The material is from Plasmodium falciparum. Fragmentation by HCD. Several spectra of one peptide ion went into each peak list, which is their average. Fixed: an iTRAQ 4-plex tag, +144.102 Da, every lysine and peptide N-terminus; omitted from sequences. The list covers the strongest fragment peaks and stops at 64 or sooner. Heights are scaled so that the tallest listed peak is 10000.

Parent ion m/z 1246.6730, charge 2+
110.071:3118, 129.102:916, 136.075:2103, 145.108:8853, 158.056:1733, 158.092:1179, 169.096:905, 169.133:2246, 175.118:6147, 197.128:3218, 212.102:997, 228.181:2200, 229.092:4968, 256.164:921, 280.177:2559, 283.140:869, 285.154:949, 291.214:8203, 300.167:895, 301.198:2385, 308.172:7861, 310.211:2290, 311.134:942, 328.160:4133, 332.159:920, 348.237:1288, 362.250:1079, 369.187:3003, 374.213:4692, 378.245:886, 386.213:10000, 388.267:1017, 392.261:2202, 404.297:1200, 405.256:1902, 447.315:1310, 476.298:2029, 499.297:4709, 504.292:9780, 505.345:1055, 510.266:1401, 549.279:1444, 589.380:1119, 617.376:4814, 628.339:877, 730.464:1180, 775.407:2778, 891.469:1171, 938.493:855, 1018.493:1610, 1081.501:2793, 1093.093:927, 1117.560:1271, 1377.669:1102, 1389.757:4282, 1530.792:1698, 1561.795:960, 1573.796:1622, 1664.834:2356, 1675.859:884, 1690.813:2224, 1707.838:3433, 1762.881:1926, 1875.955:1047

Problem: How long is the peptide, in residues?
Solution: Its length is 20 residues.

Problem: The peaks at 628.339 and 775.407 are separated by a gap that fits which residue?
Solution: The residue matching the gap of 147.068 is phenylalanine (F), residue mass 147.068.

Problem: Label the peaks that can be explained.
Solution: {"175.118": "y1 +R", "386.213": "y4 +PGG", "499.297": "y5 +I", "628.339": "y6 +E", "775.407": "y7 +F", "1018.493": "y9 +NE", "1117.560": "y10 +V", "1389.757": "y11 +K", "1561.795": "y13 +GD", "1675.859": "y14 +N", "1762.881": "y15 +S", "1875.955": "y16 +L", "938.493": "y16(2+)", "1093.093": "y19(2+) +PVL", "308.172": "b1 +Y", "504.292": "b3 +PV", "617.376": "b4 +L", "730.464": "b5 +L", "158.092": "y1-NH3", "369.187": "y4-NH3", "280.177": "a1", "476.298": "a3", "589.380": "a4", "169.133": "PV-CO internal", "197.128": "PV internal", "212.102": "PGG internal", "310.211": "PVL internal", "136.075": "Imm-Y", "145.108": "whole tag"}

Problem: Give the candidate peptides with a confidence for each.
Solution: YPVLLSNGDKVNEFEIPGGR - firm

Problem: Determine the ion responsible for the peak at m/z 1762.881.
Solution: For m/z 1762.881, the assignment is y15: the last 15 residues (SNGDKVNEFEIPGGR), charge 1+.

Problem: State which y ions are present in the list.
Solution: y1, y4, y5, y6, y7, y9, y10, y11, y13, y14, y15, y16 and y19.